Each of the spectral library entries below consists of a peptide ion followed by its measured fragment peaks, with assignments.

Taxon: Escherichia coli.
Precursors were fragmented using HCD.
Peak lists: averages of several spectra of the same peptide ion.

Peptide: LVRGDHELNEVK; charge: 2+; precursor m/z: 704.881
• (110.072,6.3) <H immonium>
• (129.103,23.8) <y1-H2O>
• (130.087,9.9) <y1-NH3>
• (147.114,25.5) <y1>
• (175.119,3.1)
• (176.214,2.7)
• (176.230,2.8)
• (200.510,3.2)
• (216.042,2.9)
• (216.064,3.7)
• (217.120,3.8)
• (228.172,3.3) <y2-H2O>
• (244.094,4.1) <internal NE>
• (246.182,20.8) <y2>
• (314.172,11.7)
• (339.688,2.9) <b6(2+)>
• (343.163,3.0) <internal NEV>
• (357.217,5.6) <y3-H2O>
• (358.214,2.7) <y3-H2O M+1>
• (369.262,4.3) <b3>
• (404.209,14.0) <b7(2+)>
• (460.753,12.1) <b8(2+)>
• (472.245,2.9) <y4-NH3>
• (489.270,9.0) <y4>
• (503.778,5.1)
• (517.774,38.8) <b9(2+)>
• (541.314,19.1) <b5>
• (559.789,3.5)
• (560.302,2.9)
• (568.299,19.7)
• (573.298,6.4) <b10-H2O(2+)>
• (573.787,7.7) <b10-NH3(2+)>
• (576.334,8.1)
• (582.192,4.7)
• (582.296,100.0) <b10(2+)>
• (590.292,2.7) <y10-NH3(2+)>
• (602.352,6.1) <y5>
• (609.320,6.3)
• (617.834,8.3)
• (622.824,3.9) <b11-H2O(2+)>
• (623.318,3.5) <b11-NH3(2+)>
• (631.830,19.3) <b11(2+)>
• (646.846,4.2)
• (650.301,3.1)
• (672.312,3.9)
• (672.838,8.3)
• (673.352,5.4)
• (678.375,11.8) <b6>
• (687.387,9.4)
• (687.862,2.8)
• (695.877,15.5) <p-H2O(2+)>
• (696.372,19.3) <p-NH3(2+)>
• (807.416,17.4) <b7>
• (868.456,8.1) <y7>
• (920.494,12.2) <b8>
• (920.821,5.4)
• (921.102,3.4)
• (1034.538,10.0) <b9>
• (1040.497,4.3) <y9>
• (1135.588,5.5) <a10>
• (1136.624,3.1)
• (1163.584,22.6) <b10>
• (1234.660,3.2) <a11>
• (1262.658,8.1) <b11>
Confidence: 0.99

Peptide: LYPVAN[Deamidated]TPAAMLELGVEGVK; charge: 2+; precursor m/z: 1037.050
• (120.081,11.4)
• (129.102,41.9) <y1-H2O>
• (136.076,29.3) <Y immonium>
• (147.113,17.5) <y1>
• (157.133,9.6)
• (169.133,63.7)
• (175.119,19.4)
• (197.128,52.7)
• (201.124,37.6)
• (213.159,10.9)
• (214.118,10.5)
• (215.139,15.6)
• (229.118,36.5)
• (249.160,25.7) <a2>
• (268.165,45.4)
• (277.154,25.9) <b2>
• (282.145,21.2)
• (300.154,56.7)
• (303.203,10.5) <y3>
• (327.203,13.3)
• (342.204,11.1)
• (371.191,11.2)
• (374.209,11.7) <b3>
• (381.252,10.8)
• (382.208,28.1)
• (432.243,10.1) <y4>
• (465.244,17.2)
• (483.254,26.3)
• (543.325,32.4)
• (588.337,17.7) <y6>
• (614.366,30.0)
• (701.421,13.1) <y7>
• (727.453,13.6)
• (814.483,20.3)
• (830.470,9.6) <y8>
• (831.468,10.0) <y8 M+1>
• (889.978,10.4) <y18-H2O(2+)>
• (890.479,34.7) <y18-NH3(2+)>
• (898.989,16.2) <y18(2+)>
• (899.487,44.4)
• (901.513,28.6)
• (1032.552,26.1)
• (1057.565,12.4) <y10-NH3>
• (1075.594,10.9)
• (1114.119,13.7)
• (1133.608,13.1)
• (1146.620,10.0)
• (1147.584,40.7)
• (1199.166,15.5)
• (1256.682,21.7)
• (1260.661,15.9)
• (1313.717,34.5) <y13>
• (1314.716,90.5)
• (1315.715,100.0)
• (1349.208,16.9)
• (1349.707,36.8)
• (1373.740,12.6)
• (1415.763,13.6)
• (1416.769,19.3)
• (1529.808,17.8) <y15>
• (1530.805,26.4) <y15 M+1>
• (1600.838,17.7) <y16>
• (1601.846,29.2) <y16 M+1>
• (1727.941,31.0)
Confidence: 0.99

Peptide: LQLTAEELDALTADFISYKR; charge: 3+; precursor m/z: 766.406
• (159.092,22.8)
• (171.150,14.9)
• (173.093,31.2)
• (175.120,50.8) <y1>
• (183.150,27.8)
• (187.109,17.1)
• (187.145,15.0)
• (197.129,23.9)
• (199.181,21.2)
• (201.088,19.1)
• (201.124,15.7)
• (211.145,27.5)
• (212.104,33.4)
• (213.088,23.4)
• (214.120,15.9)
• (215.140,49.8)
• (217.135,14.2)
• (225.124,34.5) <b2-NH3>
• (226.120,17.5)
• (227.176,21.4)
• (229.118,14.7)
• (229.156,94.1)
• (230.115,23.3)
• (242.151,100.0) <b2>
• (243.134,15.6)
• (244.130,42.7)
• (244.166,16.3)
• (245.113,25.5)
• (268.167,17.1)
• (284.126,15.2) <internal TAE-H2O>
• (301.188,19.6)
• (302.136,25.8) <internal TAE>
• (326.209,25.6)
• (344.184,13.7)
• (386.242,20.5)
• (397.209,18.6)
• (415.220,21.0) <internal LTAE>
• (440.250,18.3)
• (487.264,13.5)
• (526.257,13.7)
• (528.304,19.9)
• (553.311,22.6) <y4>
• (554.260,23.3)
• (736.392,13.4)
• (756.907,24.4) <y13(2+)>
• (757.405,40.3) <y13(2+) M+1>
• (757.899,42.0) <y13(2+) M+2>
• (758.392,17.1) <y13(2+) M+3>
• (787.434,45.6)
• (813.462,29.0) <y6>
• (848.391,25.5)
• (862.437,17.9)
• (900.515,23.8)
• (928.490,28.7) <y7>
• (941.507,13.8)
• (971.997,15.8) <y17(2+)>
• (999.531,37.8) <y8>
• (1015.516,22.8)
• (1028.536,16.0) <y18(2+)>
• (1100.575,74.7) <y9>
• (1213.661,30.7) <y10>
• (1284.697,26.0) <y11>
• (1399.731,35.6) <y12>
• (1512.809,17.0) <y13>
Confidence: 0.99